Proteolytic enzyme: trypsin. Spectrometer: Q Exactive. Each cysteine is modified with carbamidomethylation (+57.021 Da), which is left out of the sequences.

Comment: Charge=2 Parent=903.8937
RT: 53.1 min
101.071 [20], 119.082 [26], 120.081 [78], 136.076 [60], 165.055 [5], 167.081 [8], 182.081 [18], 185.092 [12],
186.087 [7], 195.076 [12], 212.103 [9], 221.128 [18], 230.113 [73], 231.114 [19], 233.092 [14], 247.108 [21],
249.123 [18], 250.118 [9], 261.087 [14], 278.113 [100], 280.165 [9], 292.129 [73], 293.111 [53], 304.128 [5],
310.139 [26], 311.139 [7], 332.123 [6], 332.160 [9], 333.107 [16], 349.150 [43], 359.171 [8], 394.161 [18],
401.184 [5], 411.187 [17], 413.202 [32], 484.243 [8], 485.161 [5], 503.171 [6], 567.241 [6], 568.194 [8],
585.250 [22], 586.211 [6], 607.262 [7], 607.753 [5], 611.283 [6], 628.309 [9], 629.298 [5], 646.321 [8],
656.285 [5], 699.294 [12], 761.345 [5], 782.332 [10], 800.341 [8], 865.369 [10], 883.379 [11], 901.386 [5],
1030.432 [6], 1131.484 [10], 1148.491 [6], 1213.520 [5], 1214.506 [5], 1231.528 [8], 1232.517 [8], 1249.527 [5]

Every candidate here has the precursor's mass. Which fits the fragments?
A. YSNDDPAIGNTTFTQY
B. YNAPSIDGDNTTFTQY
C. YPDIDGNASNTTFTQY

(B)
Matched b and y ions stand at 5 for A, 9 for B and 5 for C.

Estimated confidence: secure
Annotated peaks: [(101.071, "Q immonium"), (120.081, "F immonium"), (136.076, "Y immonium"), (167.081, "internal-PS-18"), (182.081, "y1"), (185.092, "internal-PS"), (186.087, "internal-NA"), (212.103, "internal-TQ-18"), (221.128, "internal-TF-28"), (230.113, "internal-TQ"), (231.114, "internal-TF-18"), (249.123, "internal-TF"), (250.118, "a2"), (261.087, "b2-17"), (278.113, "b2"), (292.129, "y2-18"), (293.111, "y2-17"), (310.139, "y2"), (332.123, "b3-17"), (349.150, "b3"), (394.161, "y3-17"), (411.187, "y3"), (413.202, "internal-PSID"), (585.250, "internal-PSIDGD"), (628.309, "b6-18"), (629.298, "b6-17"), (646.321, "b6"), (761.345, "b7"), (1148.491, "b11"), (1231.528, "b12-18"), (1249.527, "b12")]